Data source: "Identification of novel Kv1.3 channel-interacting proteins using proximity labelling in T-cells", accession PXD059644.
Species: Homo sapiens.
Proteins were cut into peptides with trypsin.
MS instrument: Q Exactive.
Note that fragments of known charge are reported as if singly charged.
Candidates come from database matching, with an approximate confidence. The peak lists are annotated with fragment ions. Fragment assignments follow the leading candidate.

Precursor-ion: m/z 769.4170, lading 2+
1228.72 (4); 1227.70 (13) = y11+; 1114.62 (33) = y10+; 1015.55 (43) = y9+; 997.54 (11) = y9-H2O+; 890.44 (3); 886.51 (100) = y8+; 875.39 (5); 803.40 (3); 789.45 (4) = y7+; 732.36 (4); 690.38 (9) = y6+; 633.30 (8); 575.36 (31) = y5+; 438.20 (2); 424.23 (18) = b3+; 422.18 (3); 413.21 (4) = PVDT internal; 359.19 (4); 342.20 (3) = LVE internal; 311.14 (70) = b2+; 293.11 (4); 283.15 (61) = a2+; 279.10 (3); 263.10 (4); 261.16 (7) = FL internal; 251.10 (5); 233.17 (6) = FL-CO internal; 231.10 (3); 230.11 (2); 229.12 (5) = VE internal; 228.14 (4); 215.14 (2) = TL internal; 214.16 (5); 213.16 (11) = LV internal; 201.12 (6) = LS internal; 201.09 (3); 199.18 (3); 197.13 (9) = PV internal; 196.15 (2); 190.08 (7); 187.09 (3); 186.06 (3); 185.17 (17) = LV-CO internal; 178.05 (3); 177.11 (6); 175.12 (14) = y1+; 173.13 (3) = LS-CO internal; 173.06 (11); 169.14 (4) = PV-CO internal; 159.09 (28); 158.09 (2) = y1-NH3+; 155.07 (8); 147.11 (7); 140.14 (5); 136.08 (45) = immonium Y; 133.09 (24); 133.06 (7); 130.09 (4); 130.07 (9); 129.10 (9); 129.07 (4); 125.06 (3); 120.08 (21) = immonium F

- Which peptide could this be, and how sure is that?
  YFLVEPVDTLSVR (0.99)

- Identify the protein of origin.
  Neogenin (NEO1, Q92859), residues 54 to 66.